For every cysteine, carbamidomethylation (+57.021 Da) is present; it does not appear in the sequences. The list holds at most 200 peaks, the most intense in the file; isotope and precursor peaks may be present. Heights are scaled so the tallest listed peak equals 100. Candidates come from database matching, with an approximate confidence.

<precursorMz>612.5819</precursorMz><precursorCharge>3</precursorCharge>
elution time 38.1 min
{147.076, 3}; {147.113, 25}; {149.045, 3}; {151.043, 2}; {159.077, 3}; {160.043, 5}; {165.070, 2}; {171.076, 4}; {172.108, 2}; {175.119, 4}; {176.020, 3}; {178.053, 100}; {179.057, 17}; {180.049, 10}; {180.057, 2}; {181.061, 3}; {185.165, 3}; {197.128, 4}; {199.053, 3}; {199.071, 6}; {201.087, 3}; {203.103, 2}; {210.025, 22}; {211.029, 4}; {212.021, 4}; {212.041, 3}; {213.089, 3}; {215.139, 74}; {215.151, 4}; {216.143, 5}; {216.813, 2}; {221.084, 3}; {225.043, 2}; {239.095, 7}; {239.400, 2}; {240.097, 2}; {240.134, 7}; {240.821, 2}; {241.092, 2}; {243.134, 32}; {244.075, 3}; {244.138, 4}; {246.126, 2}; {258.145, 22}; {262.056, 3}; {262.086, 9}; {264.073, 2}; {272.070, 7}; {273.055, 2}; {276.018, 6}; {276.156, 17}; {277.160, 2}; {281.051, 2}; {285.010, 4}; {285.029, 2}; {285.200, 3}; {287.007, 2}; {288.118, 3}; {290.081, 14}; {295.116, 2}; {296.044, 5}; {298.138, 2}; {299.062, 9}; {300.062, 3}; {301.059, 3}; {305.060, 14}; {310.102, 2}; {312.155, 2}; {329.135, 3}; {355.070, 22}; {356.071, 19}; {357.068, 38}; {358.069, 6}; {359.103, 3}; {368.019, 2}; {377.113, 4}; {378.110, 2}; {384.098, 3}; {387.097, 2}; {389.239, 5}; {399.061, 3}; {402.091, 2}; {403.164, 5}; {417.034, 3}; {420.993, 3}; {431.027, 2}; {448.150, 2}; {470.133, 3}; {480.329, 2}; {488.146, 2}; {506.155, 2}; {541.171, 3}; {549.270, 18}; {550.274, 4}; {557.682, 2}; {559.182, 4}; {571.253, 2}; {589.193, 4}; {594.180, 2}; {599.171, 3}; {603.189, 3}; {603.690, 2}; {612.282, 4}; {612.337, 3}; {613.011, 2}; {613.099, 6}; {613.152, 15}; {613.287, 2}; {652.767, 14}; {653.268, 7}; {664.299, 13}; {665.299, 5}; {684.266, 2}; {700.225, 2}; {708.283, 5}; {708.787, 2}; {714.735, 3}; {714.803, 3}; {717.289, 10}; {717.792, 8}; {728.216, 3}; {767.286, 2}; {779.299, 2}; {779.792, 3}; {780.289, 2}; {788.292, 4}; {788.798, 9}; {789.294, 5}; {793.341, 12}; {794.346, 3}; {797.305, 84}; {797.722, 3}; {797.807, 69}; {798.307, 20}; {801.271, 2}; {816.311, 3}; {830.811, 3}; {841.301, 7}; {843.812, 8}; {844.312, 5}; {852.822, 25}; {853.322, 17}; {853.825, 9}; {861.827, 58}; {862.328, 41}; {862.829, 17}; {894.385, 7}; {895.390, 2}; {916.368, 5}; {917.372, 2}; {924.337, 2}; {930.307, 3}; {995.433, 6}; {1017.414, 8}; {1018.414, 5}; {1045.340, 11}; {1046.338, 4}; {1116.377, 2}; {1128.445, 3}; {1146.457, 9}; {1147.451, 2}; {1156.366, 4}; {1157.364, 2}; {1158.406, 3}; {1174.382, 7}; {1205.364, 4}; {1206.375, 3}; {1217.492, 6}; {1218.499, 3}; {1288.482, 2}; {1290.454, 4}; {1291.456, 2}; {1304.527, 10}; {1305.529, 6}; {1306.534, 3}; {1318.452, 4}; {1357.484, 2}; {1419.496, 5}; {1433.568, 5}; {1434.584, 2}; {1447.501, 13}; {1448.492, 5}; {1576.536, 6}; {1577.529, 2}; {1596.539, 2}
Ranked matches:
1) IECESAETTEDCIEK + a sodium ion in place of a proton (+21.982 Da) (site open) 90%
Observed mass: 1834.724 Da
Peak identities: y1 = 147.113; y2 = 276.156; y3 = 389.239; y4 = 549.270; y5 = 664.299; y6 = 793.341; y7 = 894.385; y8 = 995.433; y9 = 1146.457; y10 = 1217.492; y11 = 1304.527; y11²⁺ = 652.767; y12 = 1433.568; y12²⁺ = 717.289; y13²⁺ = 797.305; y14²⁺ = 861.827; b2 = 243.134; b3 = 403.164; b7 = 841.301; b12 = 1447.501; y2-H2O = 258.145; y9-H2O = 1128.445; y12-H2O²⁺ = 708.283; y13-H2O²⁺ = 788.292; y13-NH3²⁺ = 788.798; y14-H2O²⁺ = 852.822; b8-H2O = 924.337; a2 = 215.139; a12 = 1419.496; internal SA = 159.077; internal TT = 203.103; internal EC-CO = 262.086; internal EC-H2O = 272.070; internal ESA = 288.118; internal EC = 290.081; internal SAE(+21.98) = 310.102; internal CES-H2O = 359.103; internal CES = 377.113; internal CESA = 448.150; internal ECES = 506.155; a2 13C = 216.143; b2 13C = 244.138; y2 13C = 277.160; y4 13C = 550.274; y11²⁺ 13C = 653.268; y5 13C = 665.299; y12-H2O²⁺ 13C = 708.787; y12²⁺ 13C = 717.792; y13-NH3²⁺ 13C = 789.294; y6 13C = 794.346; y13²⁺ 13C = 797.807; y13²⁺ 13C2 = 798.307; y14-H2O²⁺ 13C = 853.322; y14-H2O²⁺ 13C2 = 853.825; y14²⁺ 13C = 862.328; y14²⁺ 13C2 = 862.829; y7 13C = 895.390; y9 13C = 1147.451; y10 13C = 1218.499; y11 13C = 1305.529; y11 13C2 = 1306.534

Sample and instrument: Sample source (organism): Mus musculus. Recorded for this sample: material: cerebrospinal fluid. The proteins underwent trypsin digestion. The fragmentation method was HCD, and the measurements were made on Q Exactive HF.